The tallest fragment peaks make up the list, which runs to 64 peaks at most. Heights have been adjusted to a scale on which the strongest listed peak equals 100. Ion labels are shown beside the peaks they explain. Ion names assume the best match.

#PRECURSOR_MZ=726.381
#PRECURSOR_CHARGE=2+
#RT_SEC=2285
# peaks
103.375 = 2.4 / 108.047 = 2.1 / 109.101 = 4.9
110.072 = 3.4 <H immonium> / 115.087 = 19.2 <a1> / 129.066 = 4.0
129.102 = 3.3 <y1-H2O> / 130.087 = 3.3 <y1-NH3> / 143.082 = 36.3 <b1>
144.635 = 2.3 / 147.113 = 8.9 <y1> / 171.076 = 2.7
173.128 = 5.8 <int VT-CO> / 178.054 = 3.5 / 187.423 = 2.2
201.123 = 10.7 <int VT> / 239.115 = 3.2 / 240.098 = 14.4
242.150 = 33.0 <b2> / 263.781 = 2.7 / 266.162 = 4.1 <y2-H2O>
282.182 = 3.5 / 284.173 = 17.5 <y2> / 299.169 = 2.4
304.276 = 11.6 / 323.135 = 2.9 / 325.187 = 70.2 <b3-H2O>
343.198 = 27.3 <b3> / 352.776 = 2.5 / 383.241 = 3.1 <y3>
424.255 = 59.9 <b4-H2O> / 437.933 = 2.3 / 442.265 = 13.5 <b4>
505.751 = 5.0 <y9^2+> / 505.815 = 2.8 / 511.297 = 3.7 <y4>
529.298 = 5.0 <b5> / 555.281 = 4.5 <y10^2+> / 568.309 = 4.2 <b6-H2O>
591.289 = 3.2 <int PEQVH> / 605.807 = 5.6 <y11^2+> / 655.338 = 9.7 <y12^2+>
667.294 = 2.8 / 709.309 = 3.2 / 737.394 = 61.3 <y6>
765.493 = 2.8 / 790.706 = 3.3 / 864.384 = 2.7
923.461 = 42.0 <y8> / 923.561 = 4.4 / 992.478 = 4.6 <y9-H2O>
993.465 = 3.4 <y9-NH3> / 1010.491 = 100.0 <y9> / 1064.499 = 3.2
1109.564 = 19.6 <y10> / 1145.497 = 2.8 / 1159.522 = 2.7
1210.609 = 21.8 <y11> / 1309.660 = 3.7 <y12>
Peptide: (carb)-VVTVSGEPEQVHK (99%)
Modified residues: carbamylation on the N-terminus | Molecular formula: C62H102N18O22 | Calculated monoisotopic mass: 1450.7416 Da | Bond coverage: 10 of 12 | Protein: RNA-binding protein Nova-2 (NOVA2, Q9UNW9) | Protein's organism: Homo sapiens | Precursor neutral mass: 1450.747 Da

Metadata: The sample was taken from Homo sapiens. U2OS cells expressing lysine-deficient tagged SUMO; SUMO conjugates purified, digested, SUMO-modified peptides enriched and analysed unfractionated and in fractions by nanoLC-MS/MS on a Q Exactive HF. Recorded for this sample: strain: U2OS; material: cells; method: Q Exactive HF; fraction: F1. Protease for the digest: trypsin. Ion dissociation was performed by HCD.